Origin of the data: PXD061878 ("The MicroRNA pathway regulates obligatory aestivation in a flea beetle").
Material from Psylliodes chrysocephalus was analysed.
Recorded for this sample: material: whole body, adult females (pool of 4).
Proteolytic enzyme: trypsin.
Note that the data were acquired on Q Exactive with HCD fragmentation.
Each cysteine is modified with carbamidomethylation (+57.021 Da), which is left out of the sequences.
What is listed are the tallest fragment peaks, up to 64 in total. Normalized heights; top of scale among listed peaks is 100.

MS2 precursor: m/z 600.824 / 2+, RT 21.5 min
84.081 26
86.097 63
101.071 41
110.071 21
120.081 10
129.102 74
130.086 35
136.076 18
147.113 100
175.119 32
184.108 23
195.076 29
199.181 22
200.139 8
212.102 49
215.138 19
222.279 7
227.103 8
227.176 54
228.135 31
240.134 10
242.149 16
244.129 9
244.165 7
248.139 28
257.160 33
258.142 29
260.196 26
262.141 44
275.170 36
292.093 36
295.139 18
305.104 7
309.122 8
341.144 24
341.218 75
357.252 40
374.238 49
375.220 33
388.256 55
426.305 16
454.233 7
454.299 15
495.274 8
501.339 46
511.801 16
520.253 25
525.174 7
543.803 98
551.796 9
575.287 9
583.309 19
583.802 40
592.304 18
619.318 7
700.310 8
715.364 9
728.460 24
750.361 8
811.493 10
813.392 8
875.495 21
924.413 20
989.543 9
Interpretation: NPNM(+15.99)QVLLQK (prob. 99%)
Mods: oxidation on M4
Molecular formula: C51H89N15O16S
Matched intensity: 55%
From protein: Uncharacterized protein (PSYICH_LOCUS13462, A0A9P0GL72)
Protein positions: 164-173
Organism: Psylliodes chrysocephalus
Measured neutral mass: 1199.633 Da
Order not shown by the fragments: Q5-V6
Ions assigned: 147.113: y(1), 543.803: y(9)^2, 341.218: internal QVL, 129.102: y(1)-H2O, 86.097: immonium L/I, 388.256: y(3), 212.102: b(2), 501.339: y(4), 101.071: immonium Q, 275.170: y(2), 130.086: y(1)-NH3, 257.160: y(2)-H2O, 195.076: b(2)-NH3, 258.142: y(2)-NH3, 84.081: immonium K-NH3, 728.460: y(6), 184.108: a(2), 875.495: y(7), 592.304: prec-NH3^2, 511.801: y(9)-CH4SO^2, 454.299: internal QVLL, 989.543: y(8), 700.310: b(6), 495.274: y(8)^2, 309.122: b(3)-NH3, 813.392: b(7)